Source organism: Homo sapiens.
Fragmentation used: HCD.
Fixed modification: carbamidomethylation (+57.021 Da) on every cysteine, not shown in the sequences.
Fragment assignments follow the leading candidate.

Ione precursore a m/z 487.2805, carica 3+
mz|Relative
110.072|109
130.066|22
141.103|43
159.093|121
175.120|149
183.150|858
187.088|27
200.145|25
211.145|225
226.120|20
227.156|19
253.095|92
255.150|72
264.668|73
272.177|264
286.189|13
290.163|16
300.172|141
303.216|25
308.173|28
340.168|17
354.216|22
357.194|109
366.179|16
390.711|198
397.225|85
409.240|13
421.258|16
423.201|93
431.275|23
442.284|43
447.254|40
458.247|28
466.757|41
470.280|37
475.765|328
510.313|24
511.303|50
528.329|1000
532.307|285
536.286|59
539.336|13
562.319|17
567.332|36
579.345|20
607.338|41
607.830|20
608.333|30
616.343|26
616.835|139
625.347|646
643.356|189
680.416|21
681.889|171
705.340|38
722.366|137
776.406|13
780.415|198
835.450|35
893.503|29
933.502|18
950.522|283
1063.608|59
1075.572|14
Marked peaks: {"110.072": "immonium H", "159.093": "immonium W", "175.120": "y1", "183.150": "a2", "211.145": "b2", "226.120": "internal PQ", "253.095": "internal HD", "264.668": "y4++", "272.177": "internal IW-CO", "286.189": "y2-NH3", "300.172": "internal IW", "303.216": "y2", "308.173": "internal GLH", "354.216": "internal PQK", "357.194": "internal WIG", "366.179": "internal LHD", "390.711": "y6++", "397.225": "b3", "409.240": "b7++", "421.258": "internal IGLH", "423.201": "internal GLHD", "431.275": "y3", "447.254": "y7++", "466.757": "b8++", "470.280": "internal IWIG", "475.765": "y8++", "510.313": "b4", "511.303": "y4-NH3", "528.329": "y4", "532.307": "y9++", "539.336": "a5", "567.332": "b5", "616.343": "y10-H2O++", "616.835": "y10-NH3++", "625.347": "y10++", "643.356": "y5", "680.416": "b6", "681.889": "y11++", "780.415": "y6", "893.503": "y7", "933.502": "y8-NH3", "950.522": "y8", "1063.608": "y9"}
Possible peptides:
* PIWIGLHDPQKR: high
Error: +6.9 ppm | Matched intensity: 90% | Protein: Regenerating islet-derived protein 4 (REG4, Q9BYZ8) | Protein positions: 91-102 | Protein's organism: Homo sapiens | Order taken from the database: none